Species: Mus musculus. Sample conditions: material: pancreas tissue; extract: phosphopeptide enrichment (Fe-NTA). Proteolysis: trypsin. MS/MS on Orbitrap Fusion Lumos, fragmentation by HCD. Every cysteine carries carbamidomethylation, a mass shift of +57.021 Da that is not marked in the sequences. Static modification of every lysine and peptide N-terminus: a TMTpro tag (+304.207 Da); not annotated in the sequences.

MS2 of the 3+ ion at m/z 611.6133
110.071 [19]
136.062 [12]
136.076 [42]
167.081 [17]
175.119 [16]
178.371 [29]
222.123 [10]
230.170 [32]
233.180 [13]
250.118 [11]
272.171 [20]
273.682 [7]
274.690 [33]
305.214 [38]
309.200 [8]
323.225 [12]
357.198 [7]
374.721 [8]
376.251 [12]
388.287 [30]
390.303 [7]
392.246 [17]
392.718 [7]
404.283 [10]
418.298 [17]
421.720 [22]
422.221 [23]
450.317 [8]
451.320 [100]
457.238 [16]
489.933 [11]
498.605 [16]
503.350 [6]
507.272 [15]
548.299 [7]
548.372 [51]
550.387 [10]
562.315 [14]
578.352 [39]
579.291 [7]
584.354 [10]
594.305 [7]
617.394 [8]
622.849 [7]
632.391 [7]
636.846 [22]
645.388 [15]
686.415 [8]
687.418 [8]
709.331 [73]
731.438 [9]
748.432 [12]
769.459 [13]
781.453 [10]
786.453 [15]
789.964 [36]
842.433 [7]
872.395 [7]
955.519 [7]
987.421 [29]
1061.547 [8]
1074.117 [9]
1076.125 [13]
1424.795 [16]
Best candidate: SDSDYDMS[Phospho]PK
Certainty: 99%
Runners-up: none found
Modifications: phosphorylation on S8
Elemental formula: C62[13C]14H120N13[15N]4O30PS
Monoisotopic mass: 1831.8196 Da
Backbone bonds with an ion: 8 of 9
From protein: 3',5'-cyclic-AMP phosphodiesterase 4A (Pde4a, O89084)
Measured neutral mass: 1831.818 Da
Order not shown by the fragments: M7-S8
Annotated peaks: Y immonium (136.076) | y2 2+ (274.690) | cleaved tag (305.214) | y3-H3PO4 2+ (309.200) | y4-H3PO4 2+ (374.721) | b1 (392.246) | y1 (451.320) | b2 (507.272) | y2 (548.372) | b3 (594.305) | y3-H3PO4 (617.394) | b4 (709.331) | y4-H3PO4 (748.432) | b5 (872.395) | b6 (987.421)